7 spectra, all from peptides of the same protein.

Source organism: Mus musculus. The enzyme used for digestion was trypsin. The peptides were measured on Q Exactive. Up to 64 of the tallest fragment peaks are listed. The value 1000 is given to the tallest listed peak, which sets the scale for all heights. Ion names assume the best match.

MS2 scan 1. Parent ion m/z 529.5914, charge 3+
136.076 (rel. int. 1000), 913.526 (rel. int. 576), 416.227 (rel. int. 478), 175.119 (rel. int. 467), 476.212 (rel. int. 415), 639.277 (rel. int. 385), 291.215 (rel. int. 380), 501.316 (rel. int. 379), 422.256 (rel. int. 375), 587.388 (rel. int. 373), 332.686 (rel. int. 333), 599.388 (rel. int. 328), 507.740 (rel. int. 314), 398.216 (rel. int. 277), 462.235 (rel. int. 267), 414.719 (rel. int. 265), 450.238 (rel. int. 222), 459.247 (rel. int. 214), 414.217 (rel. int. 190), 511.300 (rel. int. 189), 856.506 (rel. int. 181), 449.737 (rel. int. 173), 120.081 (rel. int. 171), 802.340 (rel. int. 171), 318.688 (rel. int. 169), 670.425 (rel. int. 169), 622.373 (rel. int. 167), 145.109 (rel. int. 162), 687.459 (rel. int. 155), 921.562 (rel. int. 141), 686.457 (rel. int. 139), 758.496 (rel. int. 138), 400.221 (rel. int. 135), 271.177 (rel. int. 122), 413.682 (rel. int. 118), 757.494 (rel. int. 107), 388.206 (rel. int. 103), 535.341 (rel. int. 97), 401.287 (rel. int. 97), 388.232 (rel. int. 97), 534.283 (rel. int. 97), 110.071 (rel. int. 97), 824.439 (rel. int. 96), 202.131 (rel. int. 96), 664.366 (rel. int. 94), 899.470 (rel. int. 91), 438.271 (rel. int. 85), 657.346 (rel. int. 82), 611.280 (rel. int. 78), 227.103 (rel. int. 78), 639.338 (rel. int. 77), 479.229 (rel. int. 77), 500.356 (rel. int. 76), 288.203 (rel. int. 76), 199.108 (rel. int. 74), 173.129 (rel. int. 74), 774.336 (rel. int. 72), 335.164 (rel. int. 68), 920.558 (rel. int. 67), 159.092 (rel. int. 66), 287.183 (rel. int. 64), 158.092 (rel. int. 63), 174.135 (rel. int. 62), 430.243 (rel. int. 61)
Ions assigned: y1 +K[iTRAQ4plex] 291.215, y2 +M 422.256, y3 +L 535.341, y4 +S 622.373, b3 +[iTRAQ4plex]-ESD 476.212, b4 +Y 639.277, b5 +Y 802.340, a4 611.280, immonium Y 136.076, intact tag 145.109
Ranking:
1. [iTRAQ4plex]-ESDYYYSLMK[iTRAQ4plex]: 0.99

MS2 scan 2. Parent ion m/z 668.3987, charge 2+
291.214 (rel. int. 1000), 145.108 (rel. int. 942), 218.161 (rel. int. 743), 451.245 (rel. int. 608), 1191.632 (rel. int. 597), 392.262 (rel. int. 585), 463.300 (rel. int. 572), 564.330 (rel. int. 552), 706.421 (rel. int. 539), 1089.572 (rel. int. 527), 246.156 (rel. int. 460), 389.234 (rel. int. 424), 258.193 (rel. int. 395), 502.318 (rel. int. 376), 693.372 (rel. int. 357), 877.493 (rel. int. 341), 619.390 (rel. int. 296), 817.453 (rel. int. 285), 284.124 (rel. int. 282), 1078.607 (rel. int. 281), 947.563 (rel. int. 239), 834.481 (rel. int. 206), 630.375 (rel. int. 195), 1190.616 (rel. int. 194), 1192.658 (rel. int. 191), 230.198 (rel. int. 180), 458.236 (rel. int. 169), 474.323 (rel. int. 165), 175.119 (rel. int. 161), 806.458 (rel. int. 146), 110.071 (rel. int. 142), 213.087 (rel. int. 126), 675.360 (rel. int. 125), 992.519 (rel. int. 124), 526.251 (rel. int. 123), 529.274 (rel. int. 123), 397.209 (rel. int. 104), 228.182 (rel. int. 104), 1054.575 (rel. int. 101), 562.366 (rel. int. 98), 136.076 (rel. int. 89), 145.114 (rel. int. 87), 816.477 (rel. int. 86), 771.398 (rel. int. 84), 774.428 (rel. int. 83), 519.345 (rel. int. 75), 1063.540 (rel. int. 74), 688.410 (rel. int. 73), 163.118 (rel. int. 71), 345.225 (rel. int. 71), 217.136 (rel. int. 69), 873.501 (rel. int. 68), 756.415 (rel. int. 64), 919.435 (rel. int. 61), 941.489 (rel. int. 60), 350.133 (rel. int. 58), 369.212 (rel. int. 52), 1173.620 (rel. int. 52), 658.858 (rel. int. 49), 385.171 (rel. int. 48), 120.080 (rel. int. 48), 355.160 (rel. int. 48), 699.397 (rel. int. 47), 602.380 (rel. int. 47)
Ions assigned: y1 +K[iTRAQ4plex] 291.214, y2 +T 392.262, y3 +A 463.300, y4 +V 562.366, y5 +G 619.390, y6 +S 706.421, y7 +Q 834.481, y8 +L 947.563, y9 +M 1078.607, b1 +[iTRAQ4plex]-I 258.193, b2 +M 389.234, b3 +L 502.318, b4 +Q 630.375, b6 +SG 774.428, b7 +V 873.501, y6-H2O 688.410, y7-H2O 816.477, y7-NH3 817.453, b5-H2O 699.397, b6-H2O 756.415, a1 230.198, a3 474.323, a4 602.380, intact tag 145.108
Ranking:
1. [iTRAQ4plex]-IMLQSGVATK[iTRAQ4plex]: 0.99

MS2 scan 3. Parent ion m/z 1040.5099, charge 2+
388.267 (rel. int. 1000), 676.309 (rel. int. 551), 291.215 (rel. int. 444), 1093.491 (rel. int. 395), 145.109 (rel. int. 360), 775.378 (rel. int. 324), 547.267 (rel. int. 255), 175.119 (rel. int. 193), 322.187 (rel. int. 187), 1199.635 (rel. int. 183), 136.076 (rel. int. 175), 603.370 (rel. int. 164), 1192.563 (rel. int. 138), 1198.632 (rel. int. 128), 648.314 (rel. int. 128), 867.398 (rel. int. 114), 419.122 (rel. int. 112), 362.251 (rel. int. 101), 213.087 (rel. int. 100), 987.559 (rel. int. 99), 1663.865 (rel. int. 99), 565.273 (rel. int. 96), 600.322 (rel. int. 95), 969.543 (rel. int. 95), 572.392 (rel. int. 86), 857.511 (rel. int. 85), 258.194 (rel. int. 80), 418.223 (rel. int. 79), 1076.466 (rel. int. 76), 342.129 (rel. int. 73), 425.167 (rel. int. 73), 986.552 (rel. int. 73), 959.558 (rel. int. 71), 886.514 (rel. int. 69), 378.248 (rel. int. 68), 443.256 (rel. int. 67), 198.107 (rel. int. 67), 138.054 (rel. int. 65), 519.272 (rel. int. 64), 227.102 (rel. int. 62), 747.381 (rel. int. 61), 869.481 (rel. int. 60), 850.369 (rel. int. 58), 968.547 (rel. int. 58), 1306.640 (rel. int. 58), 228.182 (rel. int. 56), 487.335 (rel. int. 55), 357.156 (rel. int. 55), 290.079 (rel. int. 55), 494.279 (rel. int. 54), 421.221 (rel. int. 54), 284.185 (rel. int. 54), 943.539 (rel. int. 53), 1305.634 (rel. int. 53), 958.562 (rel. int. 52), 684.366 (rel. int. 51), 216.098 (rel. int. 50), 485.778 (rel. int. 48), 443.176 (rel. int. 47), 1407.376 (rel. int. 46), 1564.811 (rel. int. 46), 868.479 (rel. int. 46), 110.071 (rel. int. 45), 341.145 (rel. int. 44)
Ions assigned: y1 +R 175.119, y2 +F 322.187, y7 867.398, y9 +PE 1093.491, y10 +V 1192.563, y11 +I 1305.634, b1 +[iTRAQ4plex]-I 258.194, b2 +C[Carbamidomethyl] 418.223, b3 +E 547.267, b4 +E 676.309, b5 +V 775.378, y7-NH3 850.369, y9-NH3 1076.466, a3 519.272, a4 648.314, a5 747.381, internal PEN 341.145, internal C[Carbamidomethyl]EE 419.122, intact tag 145.109, y11 M+1 1306.640
Ranking:
1. [iTRAQ4plex]-IC[Carbamidomethyl]EEVIVPENTNSEFR: 0.99

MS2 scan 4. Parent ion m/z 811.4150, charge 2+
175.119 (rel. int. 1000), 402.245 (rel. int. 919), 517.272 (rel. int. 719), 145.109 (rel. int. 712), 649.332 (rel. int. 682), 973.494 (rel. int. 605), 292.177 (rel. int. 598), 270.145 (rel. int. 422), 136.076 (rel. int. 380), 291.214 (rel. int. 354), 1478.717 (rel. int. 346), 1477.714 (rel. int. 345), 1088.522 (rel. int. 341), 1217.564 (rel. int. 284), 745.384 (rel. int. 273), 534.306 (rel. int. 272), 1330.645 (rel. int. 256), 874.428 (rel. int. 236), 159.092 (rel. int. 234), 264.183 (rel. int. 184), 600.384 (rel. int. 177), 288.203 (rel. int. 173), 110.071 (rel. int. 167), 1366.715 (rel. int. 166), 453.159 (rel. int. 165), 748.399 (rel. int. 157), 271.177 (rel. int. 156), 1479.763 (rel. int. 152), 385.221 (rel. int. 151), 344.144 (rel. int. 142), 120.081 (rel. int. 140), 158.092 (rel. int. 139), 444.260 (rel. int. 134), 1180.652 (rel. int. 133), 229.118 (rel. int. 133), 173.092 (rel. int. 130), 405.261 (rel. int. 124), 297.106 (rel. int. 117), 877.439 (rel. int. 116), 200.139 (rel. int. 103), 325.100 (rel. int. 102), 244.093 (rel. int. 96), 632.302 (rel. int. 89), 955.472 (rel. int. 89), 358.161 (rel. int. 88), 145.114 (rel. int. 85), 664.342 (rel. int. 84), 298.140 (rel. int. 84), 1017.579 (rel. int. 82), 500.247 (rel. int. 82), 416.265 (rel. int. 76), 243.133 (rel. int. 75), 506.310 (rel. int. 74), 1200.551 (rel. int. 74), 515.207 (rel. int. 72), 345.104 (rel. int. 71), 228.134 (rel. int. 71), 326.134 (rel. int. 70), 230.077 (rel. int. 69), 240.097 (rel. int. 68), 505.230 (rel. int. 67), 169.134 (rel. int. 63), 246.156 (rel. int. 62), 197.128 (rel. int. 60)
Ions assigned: y1 +R 175.119, y2 +I 288.203, y3 +N 402.245, y4 +D 517.272, y5 +D 632.302, y6 +L 745.384, y7 +E 874.428, y8 +V 973.494, y9 +D 1088.522, y10 +E 1217.564, y11 +L 1330.645, b1 +[iTRAQ4plex]-F 292.177, b2 +L 405.261, b3 +E 534.306, b4 +D 649.332, b5 +V 748.399, b6 +E 877.439, y1-NH3 158.092, y2-NH3 271.177, y3-NH3 385.221, y4-NH3 500.247, a1 264.183, a3 506.310, internal NI-CO 200.139, internal NI 228.134, internal VE 229.118, internal DN 230.077, internal LE 243.133, internal EDV-H2O 326.134, internal EDV 344.144, internal DDN 345.104, internal LED 358.161, immonium F 120.081, intact tag 145.109
Ranking:
1. [iTRAQ4plex]-FLEDVELDDNIR: 0.99

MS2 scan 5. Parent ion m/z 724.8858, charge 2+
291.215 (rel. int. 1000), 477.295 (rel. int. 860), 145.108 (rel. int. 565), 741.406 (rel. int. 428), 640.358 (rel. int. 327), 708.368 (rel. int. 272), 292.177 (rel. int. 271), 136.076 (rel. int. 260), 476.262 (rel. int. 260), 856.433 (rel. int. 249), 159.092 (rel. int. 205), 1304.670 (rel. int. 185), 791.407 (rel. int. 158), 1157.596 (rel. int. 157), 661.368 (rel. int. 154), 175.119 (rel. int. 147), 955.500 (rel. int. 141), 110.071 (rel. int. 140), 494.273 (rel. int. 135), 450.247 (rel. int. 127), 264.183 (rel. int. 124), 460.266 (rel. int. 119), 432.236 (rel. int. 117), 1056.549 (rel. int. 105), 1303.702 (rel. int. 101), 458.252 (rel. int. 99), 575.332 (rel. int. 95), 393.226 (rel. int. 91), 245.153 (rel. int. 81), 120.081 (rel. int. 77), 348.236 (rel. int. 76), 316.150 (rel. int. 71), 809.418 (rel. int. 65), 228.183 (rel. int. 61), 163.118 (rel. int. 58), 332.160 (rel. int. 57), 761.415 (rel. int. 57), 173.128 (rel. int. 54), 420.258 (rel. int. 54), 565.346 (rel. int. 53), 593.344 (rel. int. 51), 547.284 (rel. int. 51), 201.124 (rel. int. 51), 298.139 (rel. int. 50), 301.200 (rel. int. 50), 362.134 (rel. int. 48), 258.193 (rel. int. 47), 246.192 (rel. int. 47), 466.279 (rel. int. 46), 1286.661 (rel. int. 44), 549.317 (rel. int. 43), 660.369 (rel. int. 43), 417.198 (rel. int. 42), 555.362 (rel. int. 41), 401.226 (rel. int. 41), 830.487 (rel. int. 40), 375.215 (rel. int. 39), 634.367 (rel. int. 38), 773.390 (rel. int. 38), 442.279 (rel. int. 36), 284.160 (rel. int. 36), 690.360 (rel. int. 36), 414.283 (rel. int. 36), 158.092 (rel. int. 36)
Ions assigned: y1 +K[iTRAQ4plex] 291.215, y2 +W 477.295, y3 +Y 640.358, y4 +T 741.406, y5 +D 856.433, y6 +V 955.500, y7 +T 1056.549, y8 +T 1157.596, b1 +[iTRAQ4plex]-F 292.177, b2 +T 393.226, b3 +T 494.273, b4 +V 593.344, b5 +D 708.368, b6 +T 809.418, y2-NH3 460.266, b2-H2O 375.215, b3-H2O 476.262, b4-H2O 575.332, b5-H2O 690.360, b6-H2O 791.407, a1 264.183, a3 466.279, a4 565.346, internal TV-CO 173.128, internal TV 201.124, internal TVD-H2O 298.139, internal TVD 316.150, internal TTVD 417.198, immonium F 120.081, immonium Y 136.076, immonium W 159.092, intact tag 145.108
Ranking:
1. [iTRAQ4plex]-FTTVDTYWK[iTRAQ4plex]: 0.99

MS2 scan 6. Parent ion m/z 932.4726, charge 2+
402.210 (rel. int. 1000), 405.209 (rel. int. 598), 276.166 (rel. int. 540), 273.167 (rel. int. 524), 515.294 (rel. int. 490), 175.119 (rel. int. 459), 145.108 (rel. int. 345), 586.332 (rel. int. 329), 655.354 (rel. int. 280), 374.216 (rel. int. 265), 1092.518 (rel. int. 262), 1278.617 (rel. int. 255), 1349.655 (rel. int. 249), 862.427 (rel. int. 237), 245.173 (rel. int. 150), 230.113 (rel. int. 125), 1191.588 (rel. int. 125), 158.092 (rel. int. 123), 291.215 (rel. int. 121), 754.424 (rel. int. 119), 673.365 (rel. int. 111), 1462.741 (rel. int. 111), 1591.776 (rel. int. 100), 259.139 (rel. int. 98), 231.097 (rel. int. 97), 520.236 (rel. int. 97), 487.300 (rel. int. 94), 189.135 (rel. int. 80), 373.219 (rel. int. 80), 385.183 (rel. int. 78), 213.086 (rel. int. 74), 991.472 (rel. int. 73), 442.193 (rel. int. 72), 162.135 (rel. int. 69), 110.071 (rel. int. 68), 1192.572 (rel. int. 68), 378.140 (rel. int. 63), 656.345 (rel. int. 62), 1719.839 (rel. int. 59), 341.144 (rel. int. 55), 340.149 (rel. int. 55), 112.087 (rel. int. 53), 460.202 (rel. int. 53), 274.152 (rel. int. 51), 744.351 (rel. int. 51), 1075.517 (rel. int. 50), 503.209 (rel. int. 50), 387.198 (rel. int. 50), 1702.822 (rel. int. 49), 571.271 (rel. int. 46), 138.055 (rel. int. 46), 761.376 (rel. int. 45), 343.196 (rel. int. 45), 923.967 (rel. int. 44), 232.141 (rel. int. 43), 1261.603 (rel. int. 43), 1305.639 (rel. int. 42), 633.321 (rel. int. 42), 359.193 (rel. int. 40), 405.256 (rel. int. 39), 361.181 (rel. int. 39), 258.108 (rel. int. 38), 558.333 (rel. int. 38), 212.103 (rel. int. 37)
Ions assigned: y1 +R 175.119, y2 +T 276.166, y3 +E 405.209, y4 +D 520.236, y5 +I 633.321, y6 +Q 761.376, y7 +T 862.427, y8 +E 991.472, y9 +T 1092.518, y10 +V 1191.588, y11 +S 1278.617, y12 +A 1349.655, y13 +I 1462.741, y14 +E 1591.776, b1 +[iTRAQ4plex]-Q 273.167, b2 +E 402.210, b3 +I 515.294, b4 +A 586.332, b5 +S 673.365, y1-NH3 158.092, y2-NH3 259.139, y3-H2O 387.198, y4-NH3 503.209, y6-NH3 744.351, y11-NH3 1261.603, b2-NH3 385.183, b5-H2O 655.354, b6-H2O 754.424, a1 245.173, a2 374.216, a3 487.300, a4 558.333, p-NH3^2 923.967, internal TQ-H2O 212.103, internal TE-H2O 213.086, internal TQ 230.113, internal TE 231.097, internal TQI 343.196, internal ASVT 359.193, internal TETQ 460.202, immonium R-NH3 112.087, intact tag 145.108
Ranking:
1. [iTRAQ4plex]-QEIASVTETQIDETR: 0.99

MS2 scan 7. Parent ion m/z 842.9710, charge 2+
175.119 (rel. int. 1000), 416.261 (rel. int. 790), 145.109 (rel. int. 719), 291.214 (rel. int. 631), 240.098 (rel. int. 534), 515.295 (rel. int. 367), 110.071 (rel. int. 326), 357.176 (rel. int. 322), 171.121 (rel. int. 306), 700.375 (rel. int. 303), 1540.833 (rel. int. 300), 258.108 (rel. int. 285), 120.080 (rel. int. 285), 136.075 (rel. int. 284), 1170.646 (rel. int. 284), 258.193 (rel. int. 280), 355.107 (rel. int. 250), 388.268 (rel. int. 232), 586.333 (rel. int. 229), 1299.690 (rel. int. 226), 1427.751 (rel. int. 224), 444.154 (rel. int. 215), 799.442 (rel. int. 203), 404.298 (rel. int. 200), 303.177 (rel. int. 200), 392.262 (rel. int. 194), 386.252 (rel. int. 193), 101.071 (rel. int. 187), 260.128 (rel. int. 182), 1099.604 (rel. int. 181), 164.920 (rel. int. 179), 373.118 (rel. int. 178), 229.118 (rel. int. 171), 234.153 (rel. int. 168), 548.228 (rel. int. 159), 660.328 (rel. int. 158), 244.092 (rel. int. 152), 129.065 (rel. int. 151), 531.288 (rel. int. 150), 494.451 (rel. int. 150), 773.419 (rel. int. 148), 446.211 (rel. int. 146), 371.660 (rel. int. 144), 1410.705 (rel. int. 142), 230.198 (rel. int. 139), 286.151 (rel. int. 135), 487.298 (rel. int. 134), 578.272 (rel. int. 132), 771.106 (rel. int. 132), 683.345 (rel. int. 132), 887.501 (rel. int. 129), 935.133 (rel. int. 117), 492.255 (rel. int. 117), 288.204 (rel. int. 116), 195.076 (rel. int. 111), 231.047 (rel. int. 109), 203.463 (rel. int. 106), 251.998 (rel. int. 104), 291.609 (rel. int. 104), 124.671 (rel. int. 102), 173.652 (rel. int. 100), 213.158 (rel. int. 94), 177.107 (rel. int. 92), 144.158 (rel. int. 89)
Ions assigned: y1 +R 175.119, y2 +Q 303.177, y3 +I 416.261, y4 +D 531.288, y5 +E 660.328, y6 +L 773.419, y9 +NVL 1099.604, y10 +A 1170.646, y11 +E 1299.690, y12 +Q 1427.751, b1 +[iTRAQ4plex]-L 258.193, b2 +Q 386.252, b3 +E 515.295, b4 +A 586.333, b5 +N 700.375, b6 +V 799.442, y2-NH3 286.151, b5-NH3 683.345, a1 230.198, a3 487.298, internal DIQ 357.176, immonium Q 101.071, intact tag 145.109
Ranking:
1. [iTRAQ4plex]-LQEANVLLEDIQR: 0.99

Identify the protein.
Dynein axonemal heavy chain 3 (Dnah3, Q8BW94).